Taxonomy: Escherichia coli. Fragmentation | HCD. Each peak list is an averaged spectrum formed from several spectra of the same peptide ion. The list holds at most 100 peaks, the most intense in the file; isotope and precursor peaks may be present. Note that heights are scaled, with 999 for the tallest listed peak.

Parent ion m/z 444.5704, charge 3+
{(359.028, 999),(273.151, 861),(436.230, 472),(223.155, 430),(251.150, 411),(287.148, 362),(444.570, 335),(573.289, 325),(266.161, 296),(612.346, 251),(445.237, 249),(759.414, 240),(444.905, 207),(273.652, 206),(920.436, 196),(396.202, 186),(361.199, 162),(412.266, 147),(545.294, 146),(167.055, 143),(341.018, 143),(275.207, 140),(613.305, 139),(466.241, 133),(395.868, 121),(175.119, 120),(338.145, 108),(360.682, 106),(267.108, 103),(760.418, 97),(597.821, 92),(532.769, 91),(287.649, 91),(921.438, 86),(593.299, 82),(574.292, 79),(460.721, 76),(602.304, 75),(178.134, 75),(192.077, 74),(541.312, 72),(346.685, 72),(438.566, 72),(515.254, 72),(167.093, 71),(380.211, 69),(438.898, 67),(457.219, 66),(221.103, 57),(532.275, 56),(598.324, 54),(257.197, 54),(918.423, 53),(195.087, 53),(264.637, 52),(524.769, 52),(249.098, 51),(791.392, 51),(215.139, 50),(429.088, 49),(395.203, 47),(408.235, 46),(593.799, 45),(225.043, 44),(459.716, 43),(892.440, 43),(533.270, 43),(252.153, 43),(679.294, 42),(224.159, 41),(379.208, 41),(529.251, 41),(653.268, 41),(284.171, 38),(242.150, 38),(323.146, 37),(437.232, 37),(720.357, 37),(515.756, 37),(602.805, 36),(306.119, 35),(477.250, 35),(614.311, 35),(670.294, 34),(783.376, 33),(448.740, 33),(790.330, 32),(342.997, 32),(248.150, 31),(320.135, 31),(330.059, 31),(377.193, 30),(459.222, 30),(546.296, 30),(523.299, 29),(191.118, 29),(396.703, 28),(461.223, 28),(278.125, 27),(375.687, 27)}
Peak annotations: 275.21: y2 +KK, 412.27: y3 +H, 541.31: y4 +E, 612.35: y5 +A, 759.41: y6 +F, 380.21: y6^2, 448.74: y7^2 +H, 477.25: y8^2 +G, 597.82: y10^2 +LQ, 251.15: b2 +HL, 379.21: b3 +Q, 436.23: b4 +G, 573.29: b5 +H, 287.15: b5^2, 720.36: b6 +F, 360.68: b6^2, 791.39: b7 +A, 396.20: b7^2, 920.44: b8 +E, 460.72: b8^2, 529.25: b9^2 +H, 593.30: b10^2 +K, 257.20: y2-18, 523.30: y4-18, 532.28: y9-18^2, 532.77: y9-17^2, 361.20: b3-18, 223.16: a2, 408.24: a4, 545.29: a5, 892.44: a8, 438.57: p-18^3, 444.57: p^3, 167.09: internal-GH-28, 195.09: internal-GH, 242.15: internal-LQ, 249.10: internal-EH-18, 266.16: internal-HK, 267.11: internal-EH, 320.14: internal-AEH-18, 323.15: internal-QGH, 338.15: internal-AEH, 377.19: internal-EHK-18, 395.20: internal-EHK, 466.24: internal-AEHK, 224.16: a2 13C, 252.15: b2 13C, 287.65: b5^2 13C, 396.70: b7^2 13C, 437.23: b4 13C, 438.90: p-18^3 13C, 444.91: p^3 13C, 445.24: p^3 13C2, 461.22: b8^2 13C, 533.27: y9-17^2 13C, 546.30: a5 13C, 574.29: b5 13C, 593.80: b10^2 13C, 598.32: y10^2 13C, 760.42: y6 13C, 921.44: b8 13C
Ranking:
- HLQGHFAEHKK 99%
Modified residues: none | Chemical formula: C60H90N20O15 | Monoisotopic mass: 1330.6895 Da | Bond coverage: 10 of 10 | From protein: Small ribosomal subunit protein uS15 (rpsO, P0ADZ4) | Location: 38-48 | Residues whose order the peaks leave open: none